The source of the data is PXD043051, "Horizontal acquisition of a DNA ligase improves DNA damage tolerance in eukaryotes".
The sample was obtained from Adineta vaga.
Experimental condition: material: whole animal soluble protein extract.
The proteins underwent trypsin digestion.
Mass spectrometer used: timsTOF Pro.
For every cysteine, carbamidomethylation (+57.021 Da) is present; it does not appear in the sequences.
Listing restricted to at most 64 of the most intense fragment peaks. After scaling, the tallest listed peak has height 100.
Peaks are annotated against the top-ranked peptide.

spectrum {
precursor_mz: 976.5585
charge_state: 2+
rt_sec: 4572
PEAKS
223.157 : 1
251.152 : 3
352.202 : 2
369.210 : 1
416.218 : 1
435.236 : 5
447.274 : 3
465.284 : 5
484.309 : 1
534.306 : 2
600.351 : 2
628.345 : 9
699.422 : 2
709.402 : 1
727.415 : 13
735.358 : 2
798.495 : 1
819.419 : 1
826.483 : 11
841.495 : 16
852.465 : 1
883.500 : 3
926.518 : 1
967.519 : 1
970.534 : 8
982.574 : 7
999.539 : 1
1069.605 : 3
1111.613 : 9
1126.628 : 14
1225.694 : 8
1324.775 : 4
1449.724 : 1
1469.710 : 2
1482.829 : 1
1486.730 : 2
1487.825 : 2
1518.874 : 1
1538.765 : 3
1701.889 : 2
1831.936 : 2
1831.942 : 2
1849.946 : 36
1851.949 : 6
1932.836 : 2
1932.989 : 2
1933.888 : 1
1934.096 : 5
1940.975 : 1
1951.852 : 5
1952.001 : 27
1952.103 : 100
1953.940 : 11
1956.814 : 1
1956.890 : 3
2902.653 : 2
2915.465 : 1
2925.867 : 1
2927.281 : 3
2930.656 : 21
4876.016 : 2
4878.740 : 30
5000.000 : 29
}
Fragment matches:
* 435.236 = y3
* 534.306 = y4
* 841.495 = y7
* 970.534 = y8
* 1069.605 = y9
* 1126.628 = y10
* 1225.694 = y11
* 1324.775 = y12
* 1487.825 = y13
* 251.152 = b2
* 352.202 = b3
* 465.284 = b4
* 628.345 = b5
* 727.415 = b6
* 826.483 = b7
* 883.500 = b8
* 982.574 = b9
* 1111.613 = b10
* 447.274 = b4-H2O
* 709.402 = b6-H2O
* 223.157 = a2
* 600.351 = a5
* 699.422 = a6
* 1952.103 = precursor
Hits:
* HITLYVVGVEPPIVPYR, 99%
Formula: C94H146N22O23 | Theoretical neutral mass: 1951.0931 Da | Error: +4.8 ppm | Share of listed intensity explained: 51% | Cleavages seen: 11 of 16 | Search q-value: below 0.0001 | Measured neutral mass: 1951.102 Da | Stretches of unproven order: H1-I2, P11-I13, P15-R17